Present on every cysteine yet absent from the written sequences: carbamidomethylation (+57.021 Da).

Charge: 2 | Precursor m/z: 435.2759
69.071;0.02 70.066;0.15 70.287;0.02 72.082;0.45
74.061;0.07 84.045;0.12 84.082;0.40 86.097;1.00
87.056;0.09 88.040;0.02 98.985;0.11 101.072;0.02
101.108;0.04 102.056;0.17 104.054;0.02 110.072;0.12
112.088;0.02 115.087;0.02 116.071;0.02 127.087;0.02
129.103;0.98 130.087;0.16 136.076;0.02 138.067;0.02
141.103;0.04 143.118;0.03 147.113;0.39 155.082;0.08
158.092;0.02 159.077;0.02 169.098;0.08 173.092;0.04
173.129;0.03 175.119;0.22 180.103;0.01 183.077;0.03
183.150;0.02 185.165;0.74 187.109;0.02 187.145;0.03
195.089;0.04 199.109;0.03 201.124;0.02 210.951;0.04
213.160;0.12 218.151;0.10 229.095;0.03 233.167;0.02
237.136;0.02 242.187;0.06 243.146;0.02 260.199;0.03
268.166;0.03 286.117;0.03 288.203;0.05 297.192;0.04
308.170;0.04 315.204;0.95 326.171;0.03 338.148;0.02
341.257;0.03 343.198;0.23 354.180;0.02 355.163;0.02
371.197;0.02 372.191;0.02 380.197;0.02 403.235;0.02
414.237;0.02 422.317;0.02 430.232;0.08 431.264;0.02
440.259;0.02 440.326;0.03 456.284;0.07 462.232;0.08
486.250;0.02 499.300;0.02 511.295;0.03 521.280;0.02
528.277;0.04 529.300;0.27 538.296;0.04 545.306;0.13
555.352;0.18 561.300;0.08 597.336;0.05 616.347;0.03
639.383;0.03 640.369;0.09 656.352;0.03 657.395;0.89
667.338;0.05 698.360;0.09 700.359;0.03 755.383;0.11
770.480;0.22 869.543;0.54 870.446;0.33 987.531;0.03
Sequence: VIKVDPAK
Assignment confidence: firm
Not ruled out: n/a
Mods: none; Precursor mass error: -1.1 ppm; Explained intensity: 72%; Bond coverage: 7 of 7; Precursor neutral mass: 868.537 Da; Residues whose order the peaks leave open: none
Interpreted peaks:
147.113 y1
218.151 y2
315.204 y3
430.232 y4
529.300 y5
657.395 y6
770.480 y7
213.160 b2
341.257 b3
440.326 b4
555.352 b5
129.103 y1-H2O
130.087 y1-NH3
201.124 y2-NH3
297.192 y3-H2O
639.383 y6-H2O
640.369 y6-NH3
422.317 b4-H2O
185.165 a2
869.543 prec
141.103 int. PA-CO
169.098 int. PA
242.187 int. IK
343.198 int. KVD
456.284 int. IKVD
70.066 imm. P
72.082 imm. V
84.082 imm. K-NH3
86.097 imm. L/I
88.040 imm. D
101.108 imm. K

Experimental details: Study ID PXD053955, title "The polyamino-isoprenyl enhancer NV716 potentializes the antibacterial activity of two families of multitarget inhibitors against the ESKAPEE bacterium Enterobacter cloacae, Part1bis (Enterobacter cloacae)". The sample comes from Enterobacter cloacae. Sample conditions: strain: ATCC 23355; material: cell lysate; extract: streptavidin enrichment of click-labelled proteins. The digestion used trypsin. Spectrometer: Q Exactive Plus. Charge deconvolution was applied to those fragments whose charge was readable.